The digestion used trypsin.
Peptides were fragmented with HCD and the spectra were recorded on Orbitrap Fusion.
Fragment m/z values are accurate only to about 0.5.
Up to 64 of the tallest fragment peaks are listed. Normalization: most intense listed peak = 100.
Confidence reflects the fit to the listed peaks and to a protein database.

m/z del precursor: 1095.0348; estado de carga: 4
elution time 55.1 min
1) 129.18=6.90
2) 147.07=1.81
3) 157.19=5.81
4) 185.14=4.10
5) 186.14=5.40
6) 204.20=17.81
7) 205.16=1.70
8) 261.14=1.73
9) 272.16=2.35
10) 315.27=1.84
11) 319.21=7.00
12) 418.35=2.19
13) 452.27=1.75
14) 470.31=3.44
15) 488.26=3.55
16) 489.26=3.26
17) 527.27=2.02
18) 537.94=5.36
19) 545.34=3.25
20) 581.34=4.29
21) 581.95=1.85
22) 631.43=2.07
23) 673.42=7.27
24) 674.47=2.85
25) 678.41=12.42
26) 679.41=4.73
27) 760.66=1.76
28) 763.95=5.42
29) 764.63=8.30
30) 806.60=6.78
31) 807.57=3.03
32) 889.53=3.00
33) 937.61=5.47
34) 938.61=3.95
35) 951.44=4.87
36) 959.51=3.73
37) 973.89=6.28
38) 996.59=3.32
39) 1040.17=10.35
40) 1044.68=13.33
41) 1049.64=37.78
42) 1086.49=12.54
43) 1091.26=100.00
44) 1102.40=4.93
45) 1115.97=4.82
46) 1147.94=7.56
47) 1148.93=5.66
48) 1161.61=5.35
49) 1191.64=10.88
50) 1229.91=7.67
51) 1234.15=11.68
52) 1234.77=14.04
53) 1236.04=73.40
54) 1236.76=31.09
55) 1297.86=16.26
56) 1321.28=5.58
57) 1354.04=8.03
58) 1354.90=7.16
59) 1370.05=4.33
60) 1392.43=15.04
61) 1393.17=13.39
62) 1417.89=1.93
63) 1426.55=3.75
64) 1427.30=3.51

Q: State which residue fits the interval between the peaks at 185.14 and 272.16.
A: The two peaks differ by 87.02; this matches serine (S), residue mass 87.03.

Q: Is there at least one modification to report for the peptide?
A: No, nothing to report.

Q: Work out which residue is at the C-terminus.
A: Lysine, K.

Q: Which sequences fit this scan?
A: ALSSEGKPYVTKEELYQNLTREQADYCVSHMKPYVDGK
Match probability: 99%

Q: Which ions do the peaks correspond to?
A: 1236.04: y31+++, 204.20: y2, 1392.43: b36+++ or y36-H2O+++, 678.41: y6, 1234.15: b32+++, 1191.64: b31+++, 1354.04: b35+++, 673.42: b7, 319.21: y3, 129.18: y1-H2O, 806.60: y7, 157.19: a2, 937.61: y8, 763.95: y13++, 186.14: y2-H2O, 537.94: y9++, 1161.61: y10, 679.41: y6 M+1, 581.34: y5, 185.14: b2, 938.61: y8 M+1, 1426.55: b25++, 488.26: b5, 470.31: b5-H2O, 545.34: b6, 807.57: y7 M+1, 674.47: b7 M+1, 272.16: b3, 418.35: y4, 527.27: b6-H2O, 147.07: y1

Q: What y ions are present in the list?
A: y1, y2, y3, y4, y5, y6, y7, y8, y9, y10, y13 and y31.